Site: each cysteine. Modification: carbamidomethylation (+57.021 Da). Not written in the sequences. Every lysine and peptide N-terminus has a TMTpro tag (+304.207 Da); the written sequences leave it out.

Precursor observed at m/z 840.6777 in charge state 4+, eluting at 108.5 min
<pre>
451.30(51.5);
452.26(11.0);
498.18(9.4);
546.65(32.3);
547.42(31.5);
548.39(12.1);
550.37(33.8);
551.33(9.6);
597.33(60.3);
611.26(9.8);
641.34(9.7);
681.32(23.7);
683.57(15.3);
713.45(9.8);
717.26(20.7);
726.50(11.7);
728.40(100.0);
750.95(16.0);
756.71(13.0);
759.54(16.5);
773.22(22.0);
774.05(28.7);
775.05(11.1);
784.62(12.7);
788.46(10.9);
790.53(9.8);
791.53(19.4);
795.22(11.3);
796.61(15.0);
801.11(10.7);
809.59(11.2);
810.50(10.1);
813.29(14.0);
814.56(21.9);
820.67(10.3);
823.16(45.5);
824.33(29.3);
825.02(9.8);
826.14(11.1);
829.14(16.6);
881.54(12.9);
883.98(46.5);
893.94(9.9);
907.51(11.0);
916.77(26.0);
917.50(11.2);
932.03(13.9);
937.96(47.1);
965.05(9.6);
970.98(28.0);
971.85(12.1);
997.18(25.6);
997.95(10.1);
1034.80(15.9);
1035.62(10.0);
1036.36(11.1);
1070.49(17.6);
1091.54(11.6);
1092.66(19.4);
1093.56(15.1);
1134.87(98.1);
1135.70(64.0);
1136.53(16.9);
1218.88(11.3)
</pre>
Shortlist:
1. AYHEQLSVAEITN[Deamidated]ACFEPANQMVK: 45%
2. AYHEQ[Deamidated]LSVAEITNACFEPANQMVK: 35%
The doubt is over which residue is modified.
Peak annotations for the first candidate:
<pre>
451.30(51.5) y1+;
452.26(11.0) y1+ isotope;
498.18(9.4) ?;
546.65(32.3) y7++;
547.42(31.5) ?;
548.39(12.1) ?;
550.37(33.8) y2+;
551.33(9.6) y2+ isotope;
597.33(60.3) ?;
611.26(9.8) ?;
641.34(9.7) ?;
681.32(23.7) y3+;
683.57(15.3) ?;
713.45(9.8) ?;
717.26(20.7) ?;
726.50(11.7) ?;
728.40(100.0) ?;
750.95(16.0) ?;
756.71(13.0) ?;
759.54(16.5) ?;
773.22(22.0) ?;
774.05(28.7) ?;
775.05(11.1) ?;
784.62(12.7) ?;
788.46(10.9) ?;
790.53(9.8) ?;
791.53(19.4) ?;
795.22(11.3) ?;
796.61(15.0) ?;
801.11(10.7) ?;
809.59(11.2) y4+;
810.50(10.1) ?;
813.29(14.0) ?;
814.56(21.9) ?;
820.67(10.3) ?;
823.16(45.5) ?;
824.33(29.3) ?;
825.02(9.8) ?;
826.14(11.1) ?;
829.14(16.6) ?;
881.54(12.9) b13++;
883.98(46.5) ?;
893.94(9.9) ?;
907.51(11.0) ?;
916.77(26.0) ?;
917.50(11.2) ?;
932.03(13.9) ?;
937.96(47.1) ?;
965.05(9.6) ?;
970.98(28.0) ?;
971.85(12.1) ?;
997.18(25.6) b15++;
997.95(10.1) ?;
1034.80(15.9) ?;
1035.62(10.0) ?;
1036.36(11.1) ?;
1070.49(17.6) b16++;
1091.54(11.6) y7+;
1092.66(19.4) ?;
1093.56(15.1) ?;
1134.87(98.1) b17++;
1135.70(64.0) ?;
1136.53(16.9) ?;
1218.88(11.3) ?
</pre>

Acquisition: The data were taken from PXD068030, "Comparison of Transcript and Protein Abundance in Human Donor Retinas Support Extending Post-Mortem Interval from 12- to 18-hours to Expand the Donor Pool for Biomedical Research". The sample material stems from Homo sapiens. Experimental condition: material: retina (macular punch inferior to fovea); mixed in multiplex: post-mortem interval 12 h and 18 h, 7 donors; fraction: high pH fraction 26% acetonitrile. The digesting enzyme was trypsin. The instrument was Orbitrap Eclipse, and the fragmentation method was CID. The fragment scans are low resolution (about ±0.5 m/z).